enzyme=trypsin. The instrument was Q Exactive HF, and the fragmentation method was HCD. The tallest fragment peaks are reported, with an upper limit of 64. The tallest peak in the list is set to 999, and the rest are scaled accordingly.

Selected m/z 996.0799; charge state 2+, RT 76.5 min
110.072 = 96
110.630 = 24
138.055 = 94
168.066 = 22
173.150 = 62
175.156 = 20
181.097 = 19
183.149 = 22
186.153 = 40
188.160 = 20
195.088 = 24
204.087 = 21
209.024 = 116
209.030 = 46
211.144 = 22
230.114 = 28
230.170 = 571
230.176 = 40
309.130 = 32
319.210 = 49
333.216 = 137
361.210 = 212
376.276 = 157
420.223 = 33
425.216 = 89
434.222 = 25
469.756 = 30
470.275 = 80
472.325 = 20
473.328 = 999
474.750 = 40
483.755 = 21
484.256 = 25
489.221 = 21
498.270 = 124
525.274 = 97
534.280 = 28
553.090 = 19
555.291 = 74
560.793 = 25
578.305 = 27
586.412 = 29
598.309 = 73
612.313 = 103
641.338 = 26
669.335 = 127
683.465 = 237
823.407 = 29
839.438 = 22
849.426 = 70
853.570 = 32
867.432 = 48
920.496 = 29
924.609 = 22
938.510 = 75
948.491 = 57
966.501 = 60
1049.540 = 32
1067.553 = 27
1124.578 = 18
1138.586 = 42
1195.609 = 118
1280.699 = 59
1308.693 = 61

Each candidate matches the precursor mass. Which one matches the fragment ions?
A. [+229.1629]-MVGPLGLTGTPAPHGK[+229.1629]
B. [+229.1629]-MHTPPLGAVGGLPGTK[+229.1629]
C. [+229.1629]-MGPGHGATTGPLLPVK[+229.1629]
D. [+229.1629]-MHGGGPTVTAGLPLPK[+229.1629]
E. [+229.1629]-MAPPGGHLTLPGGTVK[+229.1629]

Result: D, [+229.1629]-MHGGGPTVTAGLPLPK[+229.1629]. Matching b and y ions: 2 for A, 3 for B, 2 for C, 20 for D and 2 for E.

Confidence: very strong, 99%
Assignments:
- 376.276: y(1) +K[+229.1629]
- 473.328: y(2) +P
- 586.412: y(3) +L
- 683.465: y(4) +P
- 853.570: y(6) +GL
- 924.609: y(7) +A
- 361.210: b(1) +[+229.1629]-M
- 498.270: b(2) +H
- 555.291: b(3) +G
- 612.313: b(4) +G
- 669.335: b(5) +G
- 867.432: b(7) +PT
- 966.501: b(8) +V
- 483.755: b(8)++
- 1067.553: b(9) +T
- 534.280: b(9)++
- 1138.586: b(10) +A
- 1195.609: b(11) +G
- 598.309: b(11)++
- 1308.693: b(12) +L
- 849.426: b(7)-H2O
- 948.491: b(8)-H2O
- 474.750: b(8)-H2O++
- 1049.540: b(9)-H2O
- 525.274: b(9)-H2O++
- 560.793: b(10)-H2O++
- 333.216: a(1)
- 470.275: a(2)
- 641.338: a(5)
- 839.438: a(7)
- 938.510: a(8)
- 1280.699: a(12)
- 183.149: LP-CO internal
- 195.088: HG internal
- 211.144: LP internal
- 230.114: TAG internal
- 309.130: HGGG internal
- 110.072: imm. H
- 230.170: whole tag
- 484.256: b(8)++ 13C